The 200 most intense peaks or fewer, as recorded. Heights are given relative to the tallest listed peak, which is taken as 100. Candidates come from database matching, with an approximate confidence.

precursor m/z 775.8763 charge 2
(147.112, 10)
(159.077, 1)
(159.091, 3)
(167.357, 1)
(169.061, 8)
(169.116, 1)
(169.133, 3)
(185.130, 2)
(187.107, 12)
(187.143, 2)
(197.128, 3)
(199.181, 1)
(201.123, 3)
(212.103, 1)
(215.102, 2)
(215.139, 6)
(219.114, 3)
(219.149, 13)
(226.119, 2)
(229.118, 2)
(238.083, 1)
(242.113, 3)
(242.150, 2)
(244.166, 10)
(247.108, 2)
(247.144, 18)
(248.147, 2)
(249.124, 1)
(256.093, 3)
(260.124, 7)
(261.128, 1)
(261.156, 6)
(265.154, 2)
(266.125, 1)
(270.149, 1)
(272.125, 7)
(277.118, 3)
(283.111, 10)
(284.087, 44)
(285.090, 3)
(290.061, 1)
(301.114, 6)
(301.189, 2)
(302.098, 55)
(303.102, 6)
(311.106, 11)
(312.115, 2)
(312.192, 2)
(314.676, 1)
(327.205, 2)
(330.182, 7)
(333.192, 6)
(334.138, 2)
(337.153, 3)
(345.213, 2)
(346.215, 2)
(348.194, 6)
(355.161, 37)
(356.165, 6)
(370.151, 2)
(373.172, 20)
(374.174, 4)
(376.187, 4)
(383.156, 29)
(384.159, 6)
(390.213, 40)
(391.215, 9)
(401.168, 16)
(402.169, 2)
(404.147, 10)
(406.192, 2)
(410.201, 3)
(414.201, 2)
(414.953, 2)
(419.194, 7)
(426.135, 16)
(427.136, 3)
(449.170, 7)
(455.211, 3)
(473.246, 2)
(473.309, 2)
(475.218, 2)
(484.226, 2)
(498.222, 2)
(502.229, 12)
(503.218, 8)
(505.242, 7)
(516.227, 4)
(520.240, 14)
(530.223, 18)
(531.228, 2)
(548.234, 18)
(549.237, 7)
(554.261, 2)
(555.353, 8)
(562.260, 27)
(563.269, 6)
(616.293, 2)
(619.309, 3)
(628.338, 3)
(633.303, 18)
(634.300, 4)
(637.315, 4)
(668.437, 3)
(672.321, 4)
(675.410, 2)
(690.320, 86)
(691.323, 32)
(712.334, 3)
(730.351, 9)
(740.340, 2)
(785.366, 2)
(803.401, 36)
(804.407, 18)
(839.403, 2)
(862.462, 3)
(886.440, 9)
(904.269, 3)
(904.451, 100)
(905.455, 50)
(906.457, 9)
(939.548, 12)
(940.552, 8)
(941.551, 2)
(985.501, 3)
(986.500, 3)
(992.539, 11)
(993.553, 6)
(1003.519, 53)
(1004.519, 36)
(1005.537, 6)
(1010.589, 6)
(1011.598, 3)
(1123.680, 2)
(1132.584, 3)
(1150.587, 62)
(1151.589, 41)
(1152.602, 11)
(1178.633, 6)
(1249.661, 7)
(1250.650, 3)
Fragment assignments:
147.112: y1 +K
333.192: y2 +W
390.213: y3 +G
505.242: y4 +D
562.260: y5 +G
633.303: y6 +A
690.320: y7 +G
803.401: y8 +L
904.451: y9 +T
1003.519: y10 +V
1150.587: y11 +F
1249.661: y12 +V
302.098: b3 +EGD
401.168: b4 +V
548.234: b5 +F
337.153: y7-NH3 2+
886.440: y9-H2O
985.501: y10-H2O
1132.584: y11-H2O
169.061: b2-H2O
284.087: b3-H2O
383.156: b4-H2O
530.223: b5-H2O
159.077: a2
373.172: a4
520.240: a5
187.107: internal-DV-CO
187.143: internal-TL-CO
197.128: internal-TL-H2O
201.123: internal-VT
215.102: internal-DV
215.139: internal-TL
219.149: internal-VF-CO
242.150: internal-LGA
247.144: internal-VF
272.125: internal-GDV
301.114: internal-GAGD
330.182: internal-FVT-H2O
348.194: internal-FVT
419.194: internal-GDVF
159.091: immonium W
248.147: internal-VF M+1
285.090: b3-H2O M+1
303.102: b3 M+1
374.174: a4 M+1
384.159: b4-H2O M+1
391.215: y3 M+1
402.169: b4 M+1
531.228: b5-H2O M+1
549.237: b5 M+1
691.323: y7 M+1
804.407: y8 M+1
905.455: y9 M+1
906.457: y9 M+2
986.500: y10-H2O M+1
1004.519: y10 M+1
1151.589: y11 M+1
1152.602: y11 M+2
Peptide: EGDVFVTLGAGDGWK [secure]
Mods: none
Theoretical neutral mass: 1549.7413 Da
Neutral mass: 1549.738 Da
Residues the ladder does not order: E1-D3
Likely co-fragmented peptide: M[+15.9949]YDLAGVDLPLTPK/2 at m/z 774.90, with y2 244.166, b2 311.106, y3 345.213, b3 426.135, y5 555.353, y6 668.437, y9 939.548, y10 1010.589

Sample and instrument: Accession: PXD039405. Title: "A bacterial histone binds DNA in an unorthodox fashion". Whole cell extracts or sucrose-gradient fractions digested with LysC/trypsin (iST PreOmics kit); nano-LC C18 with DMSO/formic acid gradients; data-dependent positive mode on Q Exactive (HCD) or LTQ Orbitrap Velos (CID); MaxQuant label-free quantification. Conditions of this sample: organism: Bdellovibrio bacteriovorus; material: cells; extract: whole cell extract; method: Q Exactive, HCD, 120 min gradient. Digestion protease: trypsin. Precursors were fragmented using HCD.